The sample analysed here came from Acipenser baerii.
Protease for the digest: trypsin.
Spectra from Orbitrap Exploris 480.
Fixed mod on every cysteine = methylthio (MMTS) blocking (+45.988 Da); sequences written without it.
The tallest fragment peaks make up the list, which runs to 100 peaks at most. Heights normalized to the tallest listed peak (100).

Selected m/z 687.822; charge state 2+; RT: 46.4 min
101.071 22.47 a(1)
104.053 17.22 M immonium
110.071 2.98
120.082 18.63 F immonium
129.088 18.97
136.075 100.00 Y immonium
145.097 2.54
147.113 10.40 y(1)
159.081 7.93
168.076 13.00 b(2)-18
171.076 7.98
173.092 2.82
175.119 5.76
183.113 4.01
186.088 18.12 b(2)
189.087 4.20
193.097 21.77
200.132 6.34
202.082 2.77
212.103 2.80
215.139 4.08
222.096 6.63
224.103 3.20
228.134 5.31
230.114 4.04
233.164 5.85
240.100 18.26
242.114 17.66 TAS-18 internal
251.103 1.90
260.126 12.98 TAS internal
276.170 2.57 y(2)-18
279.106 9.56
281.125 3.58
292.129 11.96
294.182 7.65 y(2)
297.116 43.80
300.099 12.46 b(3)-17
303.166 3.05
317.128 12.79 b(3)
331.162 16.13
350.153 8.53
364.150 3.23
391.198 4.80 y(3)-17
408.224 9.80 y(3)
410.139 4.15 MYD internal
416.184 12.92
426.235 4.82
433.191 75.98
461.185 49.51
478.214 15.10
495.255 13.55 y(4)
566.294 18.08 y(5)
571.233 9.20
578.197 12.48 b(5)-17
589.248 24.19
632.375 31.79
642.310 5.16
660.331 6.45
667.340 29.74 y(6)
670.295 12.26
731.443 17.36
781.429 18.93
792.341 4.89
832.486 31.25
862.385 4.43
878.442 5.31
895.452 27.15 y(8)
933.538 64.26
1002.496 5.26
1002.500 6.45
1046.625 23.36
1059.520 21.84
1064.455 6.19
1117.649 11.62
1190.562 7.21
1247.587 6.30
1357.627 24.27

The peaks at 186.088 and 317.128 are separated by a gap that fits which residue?
For a gap of 131.040, the match is methionine (M), with residue mass 131.040.

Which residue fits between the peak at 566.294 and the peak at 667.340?
A difference of 101.046 is observed; it matches threonine (T), residue mass 101.048.

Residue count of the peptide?
The peptide has 12 residues.

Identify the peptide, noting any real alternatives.
QGMYDLTASNFK
Est. probability: 99%

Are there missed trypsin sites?
The peptide contains none.

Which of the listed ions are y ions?
y1, y2, y3, y4, y5, y6 and y8.

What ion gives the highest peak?
You are looking at Y immonium at m/z 136.075, which corresponds to the immonium ion of tyrosine.